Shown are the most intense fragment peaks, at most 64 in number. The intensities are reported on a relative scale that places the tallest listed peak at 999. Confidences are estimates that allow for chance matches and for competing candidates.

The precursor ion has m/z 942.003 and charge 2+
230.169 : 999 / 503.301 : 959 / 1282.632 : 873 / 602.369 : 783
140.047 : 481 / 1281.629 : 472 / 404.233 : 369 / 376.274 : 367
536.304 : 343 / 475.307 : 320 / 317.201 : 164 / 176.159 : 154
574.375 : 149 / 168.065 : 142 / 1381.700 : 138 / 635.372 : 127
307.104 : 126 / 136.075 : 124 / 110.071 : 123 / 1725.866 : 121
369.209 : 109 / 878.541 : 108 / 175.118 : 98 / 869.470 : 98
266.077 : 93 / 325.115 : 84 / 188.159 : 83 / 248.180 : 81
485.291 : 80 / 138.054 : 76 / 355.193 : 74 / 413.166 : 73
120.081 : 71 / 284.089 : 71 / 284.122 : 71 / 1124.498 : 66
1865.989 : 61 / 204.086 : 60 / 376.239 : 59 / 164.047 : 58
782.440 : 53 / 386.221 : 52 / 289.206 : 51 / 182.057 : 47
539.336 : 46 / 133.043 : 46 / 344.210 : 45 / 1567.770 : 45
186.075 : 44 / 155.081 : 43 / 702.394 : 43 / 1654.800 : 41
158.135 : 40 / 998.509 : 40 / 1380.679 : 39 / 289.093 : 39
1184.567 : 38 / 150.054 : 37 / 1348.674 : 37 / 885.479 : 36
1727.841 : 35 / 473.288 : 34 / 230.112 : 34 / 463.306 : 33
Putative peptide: [TMT6plex]-SSVVPGEESFVC[Carbamidomethyl]K[TMT6plex]
ID confidence: confident
Modified residues: a TMT 6/10/11-plex tag on the N-terminus, carbamidomethylation on C12 and a TMT 6/10/11-plex tag on K13; Chemical formula: C77[13C]8H137N17[15N]2O26S; Calculated monoisotopic mass: 1881.9912 Da; Share of listed intensity explained: 59%; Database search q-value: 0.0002; Protein: SET domain-containing protein (NEMVEDRAFT_v1g197426, A7RI18); Position in protein: 256-268; Stretches of unproven order: G6-E7
Fragment matches: Imm-F = 120.081, Imm-C(cam) = 133.043, int(PG) = 155.081, tag ion = 230.169, int(PGE) = 284.122, a1 = 289.206, b1 = 317.201, a2 = 376.239, y1 = 376.274, b2-H2O = 386.221, b2 = 404.233, int(PGEE) = 413.166, a3 = 475.307, b3-H2O = 485.291, b3 = 503.301, y2 = 536.304, a4 = 574.375, b4 = 602.369, y3 = 635.372, y4 = 782.440, y5 = 869.470, b7 = 885.479, y6 = 998.509, y8 = 1184.567, y9 = 1281.629

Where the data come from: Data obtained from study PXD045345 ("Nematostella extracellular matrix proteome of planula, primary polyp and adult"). The specimen is from Nematostella vectensis. Recorded for this sample: material: decellularized mesoglea (extracellular matrix). The proteins were cleaved with trypsin. Instrument used: Q Exactive.